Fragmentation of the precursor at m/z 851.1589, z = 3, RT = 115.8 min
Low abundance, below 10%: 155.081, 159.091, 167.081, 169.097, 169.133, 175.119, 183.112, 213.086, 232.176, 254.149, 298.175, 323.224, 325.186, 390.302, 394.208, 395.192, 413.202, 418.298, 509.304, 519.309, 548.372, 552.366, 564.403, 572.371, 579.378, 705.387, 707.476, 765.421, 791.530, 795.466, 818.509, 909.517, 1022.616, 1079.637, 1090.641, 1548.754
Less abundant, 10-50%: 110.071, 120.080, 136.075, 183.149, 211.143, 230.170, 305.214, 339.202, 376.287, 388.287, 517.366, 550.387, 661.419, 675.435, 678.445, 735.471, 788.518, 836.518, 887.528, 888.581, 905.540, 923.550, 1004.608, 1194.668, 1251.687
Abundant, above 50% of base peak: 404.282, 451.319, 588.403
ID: [+304.2071]-VLAFTSVGDGPLSDPIQVK[+304.2071] - 0.99
Mods: a TMTpro tag on the N-terminus and a TMTpro tag on K19
Elemental formula: C104[13C]14H193N23[15N]4O34
Precursor error: -0.2 ppm
Intensity explained: 74%
Bonds covered: 16 of 18
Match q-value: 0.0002
Source protein: Receptor-type tyrosine-protein phosphatase S (Ptprs, B0V2N1)
Protein positions: 488-506
Taxon: Mus musculus
Observed mass: 2550.455 Da
Order not shown by the fragments: P11-L12, S13-D14
Marked peaks:
451.32: y1
588.40: b3
404.28: b1
735.47: b4
888.58: y5
550.39: y2
517.37: b2
905.54: b6-H2O
120.08: imm(F)
678.45: y3
305.21: intact tag
183.15: internal PL-CO
1004.61: b7-H2O
1194.67: b9
376.29: a1
836.52: b5
661.42: y3-NH3
923.55: b6
211.14: internal PL
1251.69: b10
339.20: internal PIQ
818.51: b5-H2O
791.53: y4
765.42: y12++
155.08: internal GP
413.20: internal PLSD
1090.64: y7
1022.62: b7
213.09: internal DP
1079.64: b8
298.18: internal PLS
707.48: a4

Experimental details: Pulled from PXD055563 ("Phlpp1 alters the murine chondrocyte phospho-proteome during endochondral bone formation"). The origin of the sample is Mus musculus. Experimental condition: material: chondrocytes; extract: total protein (unenriched); fraction: 03. Enzyme used for proteolysis: trypsin. The data come from Orbitrap Fusion Lumos.